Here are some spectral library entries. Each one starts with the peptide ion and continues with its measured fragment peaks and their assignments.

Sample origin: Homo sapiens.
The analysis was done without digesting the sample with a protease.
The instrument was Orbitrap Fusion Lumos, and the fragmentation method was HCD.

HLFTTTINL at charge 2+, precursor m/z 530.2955
Masse 110.071 Int. 0.102 immonium H
Masse 120.081 Int. 1.000 immonium F
Masse 123.117 Int. 0.078
Masse 129.102 Int. 0.139
Masse 132.102 Int. 0.157 y1+
Masse 133.086 Int. 0.104
Masse 136.076 Int. 0.071
Masse 143.034 Int. 0.248
Masse 156.077 Int. 0.085
Masse 169.086 Int. 0.054
Masse 173.129 Int. 0.064
Masse 177.112 Int. 0.057
Masse 178.218 Int. 0.057
Masse 185.165 Int. 0.192
Masse 187.107 Int. 0.094
Masse 187.144 Int. 0.064
Masse 200.139 Int. 0.054
Masse 201.087 Int. 0.078
Masse 201.123 Int. 0.069
Masse 207.113 Int. 0.192
Masse 212.092 Int. 0.085
Masse 213.160 Int. 0.084
Masse 216.123 Int. 0.331
Masse 228.134 Int. 0.088 y2-H2O+
Masse 229.118 Int. 0.167 y2-NH3+
Masse 233.132 Int. 0.087
Masse 233.165 Int. 0.298
Masse 235.107 Int. 0.051
Masse 235.119 Int. 0.080
Masse 246.145 Int. 0.146 y2+
Masse 251.150 Int. 0.077 b2+
Masse 253.129 Int. 0.165
Masse 258.133 Int. 0.067
Masse 261.159 Int. 0.066
Masse 279.170 Int. 0.226
Masse 298.164 Int. 0.404
Masse 316.175 Int. 0.530
Masse 333.173 Int. 0.052
Masse 342.213 Int. 0.103
Masse 371.227 Int. 0.058
Masse 377.749 Int. 0.064
Masse 391.748 Int. 0.058
Masse 451.286 Int. 0.070
Masse 464.769 Int. 0.074
Masse 478.767 Int. 0.110
Masse 546.279 Int. 0.096
Masse 546.781 Int. 0.203
Masse 570.336 Int. 0.059
Masse 583.835 Int. 0.056
Masse 665.341 Int. 0.113
Masse 683.351 Int. 0.244 b6-H2O+
Masse 683.420 Int. 0.370
Masse 701.359 Int. 0.140 b6+
Masse 754.492 Int. 0.349
Masse 782.488 Int. 0.772
Masse 796.434 Int. 0.082 b7-H2O+
Masse 799.447 Int. 0.060
Masse 814.438 Int. 0.074 b7+
Masse 839.428 Int. 0.067
Masse 840.430 Int. 0.096
Masse 848.499 Int. 0.315
Masse 901.568 Int. 0.088
Masse 929.558 Int. 0.273
Masse 961.586 Int. 0.064
ID confidence: very high